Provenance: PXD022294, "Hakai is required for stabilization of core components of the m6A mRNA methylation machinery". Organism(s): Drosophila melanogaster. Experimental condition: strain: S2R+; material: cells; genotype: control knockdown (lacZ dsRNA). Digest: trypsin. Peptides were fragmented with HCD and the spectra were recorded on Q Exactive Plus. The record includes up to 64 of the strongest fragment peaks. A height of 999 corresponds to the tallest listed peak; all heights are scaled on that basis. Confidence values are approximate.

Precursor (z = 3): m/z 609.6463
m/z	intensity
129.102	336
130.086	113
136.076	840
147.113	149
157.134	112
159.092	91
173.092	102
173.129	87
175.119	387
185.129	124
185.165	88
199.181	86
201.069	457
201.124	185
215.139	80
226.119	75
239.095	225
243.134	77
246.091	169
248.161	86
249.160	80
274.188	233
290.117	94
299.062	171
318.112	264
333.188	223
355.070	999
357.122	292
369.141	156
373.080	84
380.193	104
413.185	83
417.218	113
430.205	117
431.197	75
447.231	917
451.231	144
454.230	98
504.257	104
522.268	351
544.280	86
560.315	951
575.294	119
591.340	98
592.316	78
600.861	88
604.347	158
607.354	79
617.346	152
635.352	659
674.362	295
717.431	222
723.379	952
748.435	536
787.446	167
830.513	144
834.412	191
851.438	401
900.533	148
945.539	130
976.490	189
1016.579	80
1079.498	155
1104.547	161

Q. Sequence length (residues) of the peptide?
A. 15 amino acid residues.

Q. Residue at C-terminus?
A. Arginine, i.e. R.

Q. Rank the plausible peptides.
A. ELHAALLC(+125.05)QYLNGTR
ID confidence: confident, 99%

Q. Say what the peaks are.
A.
y6	723.379
y5	560.315
y4	447.231
imm Y	136.076
b6	635.352
b7	748.435
y7	851.438
y1	175.119
b5	522.268
internal-C(+125.05)Q	357.122
y3	333.188
y7-NH3	834.412
b8	976.490
b9	1104.547
y8	1079.498
b6-H2O	617.346
b4	451.231
internal-AL	185.129
y4-NH3	430.205
y7-H2O^2	417.218
internal-AL-CO	157.134
b3	380.193
b5-H2O	504.257
a2	215.139
a6	607.354
b2	243.134
b4^2	226.119

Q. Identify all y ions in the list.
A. y1, y3, y4, y5, y6, y7 and y8.

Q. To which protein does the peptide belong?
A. EG:171D11.6 protein (EG:171D11.6, O46060), residues 506 to 520; the same sequence is also encoded elsewhere (other genes: 1).

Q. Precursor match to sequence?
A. theoretical_mz=609.6454; error=+1.4 ppm.